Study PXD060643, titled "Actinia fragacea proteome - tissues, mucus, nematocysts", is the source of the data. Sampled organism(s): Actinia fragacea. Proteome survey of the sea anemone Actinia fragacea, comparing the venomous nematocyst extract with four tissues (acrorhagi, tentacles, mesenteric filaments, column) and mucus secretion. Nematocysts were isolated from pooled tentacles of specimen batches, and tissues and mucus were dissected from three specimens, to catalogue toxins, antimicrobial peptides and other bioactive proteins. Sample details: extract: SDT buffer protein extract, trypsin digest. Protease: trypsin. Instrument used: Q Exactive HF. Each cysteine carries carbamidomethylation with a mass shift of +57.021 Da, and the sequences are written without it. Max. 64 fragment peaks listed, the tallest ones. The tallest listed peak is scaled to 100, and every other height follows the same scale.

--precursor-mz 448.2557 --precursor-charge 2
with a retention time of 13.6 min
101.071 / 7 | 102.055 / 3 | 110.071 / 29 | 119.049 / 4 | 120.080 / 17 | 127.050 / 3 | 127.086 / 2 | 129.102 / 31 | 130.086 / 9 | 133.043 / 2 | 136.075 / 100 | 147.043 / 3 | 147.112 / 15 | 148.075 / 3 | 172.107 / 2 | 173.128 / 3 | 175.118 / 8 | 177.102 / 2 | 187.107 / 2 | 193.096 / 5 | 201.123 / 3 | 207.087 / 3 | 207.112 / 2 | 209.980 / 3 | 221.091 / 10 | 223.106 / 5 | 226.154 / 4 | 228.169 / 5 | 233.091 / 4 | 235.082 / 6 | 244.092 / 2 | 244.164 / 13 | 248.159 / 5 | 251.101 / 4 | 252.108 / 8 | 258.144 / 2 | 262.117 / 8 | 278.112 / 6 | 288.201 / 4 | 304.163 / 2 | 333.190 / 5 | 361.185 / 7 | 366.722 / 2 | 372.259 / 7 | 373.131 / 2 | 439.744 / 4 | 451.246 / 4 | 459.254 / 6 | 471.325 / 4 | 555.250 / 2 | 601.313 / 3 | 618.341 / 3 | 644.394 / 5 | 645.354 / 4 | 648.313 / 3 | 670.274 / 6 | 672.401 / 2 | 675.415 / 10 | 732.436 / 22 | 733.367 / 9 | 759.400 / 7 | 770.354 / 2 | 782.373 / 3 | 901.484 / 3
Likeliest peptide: YGGFVKPK
Reliability: 99%
Alternative assignments: none in contention
Formula: C44H66N10O10
Precursor mass error: +0.6 ppm
Matched intensity: 59%
Bonds covered: 7 of 7
Protein match: Tubulin-folding cofactor B-like (LOC116292712, A0A6P8HHQ1)
Observed mass: 894.497 Da
Residues the ladder does not order: none
Peaks accounted for:
101.071 / 7 = n/a | 102.055 / 3 = n/a | 110.071 / 29 = n/a | 119.049 / 4 = n/a | 120.080 / 17 = imm. F | 127.050 / 3 = n/a | 127.086 / 2 = n/a | 129.102 / 31 = y1-H2O | 130.086 / 9 = y1-NH3 | 133.043 / 2 = n/a | 136.075 / 100 = imm. Y | 147.043 / 3 = n/a | 147.112 / 15 = y1 | 148.075 / 3 = n/a | 172.107 / 2 = n/a | 173.128 / 3 = n/a | 175.118 / 8 = n/a | 177.102 / 2 = n/a | 187.107 / 2 = n/a | 193.096 / 5 = a2 | 201.123 / 3 = n/a | 207.087 / 3 = n/a | 207.112 / 2 = n/a | 209.980 / 3 = n/a | 221.091 / 10 = b2 | 223.106 / 5 = n/a | 226.154 / 4 = y2-H2O | 228.169 / 5 = internal VK | 233.091 / 4 = n/a | 235.082 / 6 = n/a | 244.092 / 2 = n/a | 244.164 / 13 = y2 | 248.159 / 5 = n/a | 251.101 / 4 = n/a | 252.108 / 8 = n/a | 258.144 / 2 = n/a | 262.117 / 8 = internal GGF | 278.112 / 6 = b3 | 288.201 / 4 = n/a | 304.163 / 2 = internal GFV | 333.190 / 5 = n/a | 361.185 / 7 = internal GGFV | 366.722 / 2 = y7++ | 372.259 / 7 = y3 | 373.131 / 2 = n/a | 439.744 / 4 = parent-NH3++ | 451.246 / 4 = n/a | 459.254 / 6 = n/a | 471.325 / 4 = y4 | 555.250 / 2 = n/a | 601.313 / 3 = n/a | 618.341 / 3 = n/a | 644.394 / 5 = n/a | 645.354 / 4 = n/a | 648.313 / 3 = n/a | 670.274 / 6 = n/a | 672.401 / 2 = n/a | 675.415 / 10 = y6 | 732.436 / 22 = y7 | 733.367 / 9 = n/a | 759.400 / 7 = n/a | 770.354 / 2 = n/a | 782.373 / 3 = n/a | 901.484 / 3 = n/a